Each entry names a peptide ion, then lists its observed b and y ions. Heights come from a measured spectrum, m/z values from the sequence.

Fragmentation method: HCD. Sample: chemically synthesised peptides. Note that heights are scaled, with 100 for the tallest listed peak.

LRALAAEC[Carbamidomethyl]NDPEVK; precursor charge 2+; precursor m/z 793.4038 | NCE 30
147.113	24	y1
246.181	29	y2
375.224	5	y3
472.277	66	y4
525.351	5	b5
557.769	6	b10^2
587.304	6	y5
596.388	5	b6
670.817	6	b12^2
725.430	9	b7
999.504	7	b9
1114.531	100	b10
1340.626	22	b12
1439.695	10	b13

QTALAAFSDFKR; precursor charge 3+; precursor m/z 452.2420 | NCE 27
175.119	9	y1
225.645	12	y3^2
230.114	5	b2
283.158	1	y4^2
301.151	1	b3
303.214	5	y2
326.674	20	y5^2
400.208	52	y6^2
414.235	1	b4
435.727	55	y7^2
450.282	17	y3
471.246	100	y8^2
485.272	2	b5
527.788	28	y9^2
556.309	2	b6
563.306	20	y10^2
565.309	25	y4
590.803	1	b11^2
613.830	6	y11^2
652.341	78	y5
703.377	1	b7
799.410	37	y6
870.447	18	y7
941.484	15	y8
1054.568	1	y9

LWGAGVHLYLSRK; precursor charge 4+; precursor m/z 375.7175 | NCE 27
147.113	20	y1
300.171	9	b2
306.184	7	y7^3
333.700	5	y5^2
358.214	10	y9^3
381.893	14	y10^3
390.242	25	y6^2
390.246	25	y3
400.900	5	y11^3
458.772	44	y7^2
503.330	20	y4
508.306	7	y8^2
536.817	100	y9^2
572.335	13	y10^2
600.846	47	y11^2
666.393	48	y5
779.477	30	y6
916.536	8	y7